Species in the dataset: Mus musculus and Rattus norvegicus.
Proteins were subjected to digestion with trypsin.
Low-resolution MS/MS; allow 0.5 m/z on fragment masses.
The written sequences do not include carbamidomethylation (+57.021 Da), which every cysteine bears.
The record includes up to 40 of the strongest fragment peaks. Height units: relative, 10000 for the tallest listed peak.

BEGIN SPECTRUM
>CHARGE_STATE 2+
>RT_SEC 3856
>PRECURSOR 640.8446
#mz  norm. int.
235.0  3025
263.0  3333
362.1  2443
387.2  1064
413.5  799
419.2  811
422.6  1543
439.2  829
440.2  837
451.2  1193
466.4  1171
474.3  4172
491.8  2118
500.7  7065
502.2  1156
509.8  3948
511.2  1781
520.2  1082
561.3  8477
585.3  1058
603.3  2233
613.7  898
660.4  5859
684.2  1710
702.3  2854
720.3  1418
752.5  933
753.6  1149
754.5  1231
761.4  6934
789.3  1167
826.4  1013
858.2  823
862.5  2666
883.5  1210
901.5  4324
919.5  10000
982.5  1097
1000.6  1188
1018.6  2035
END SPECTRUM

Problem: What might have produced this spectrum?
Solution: {"DFVGTTVSSVLR": 0.99}

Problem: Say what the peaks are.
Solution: 919.5: y9, 561.3: y5, 761.4: y7, 660.4: y6, 474.3: y4, 509.8: y10++, 263.0: b2, 235.0: a2, 702.3: b7-H2O, 862.5: y8, 362.1: b3, 603.3: b6-H2O, 1018.6: y10, 720.3: b7, 1000.6: y10-H2O, 789.3: b8-H2O, 502.2: b5-H2O, 520.2: b5, 387.2: y3, 419.2: b4

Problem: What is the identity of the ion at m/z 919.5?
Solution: The peak at m/z 919.5 is the ion y9, which here means the last 9 residues (GTTVSSVLR), charge 1+.

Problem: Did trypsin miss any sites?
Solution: No site was missed.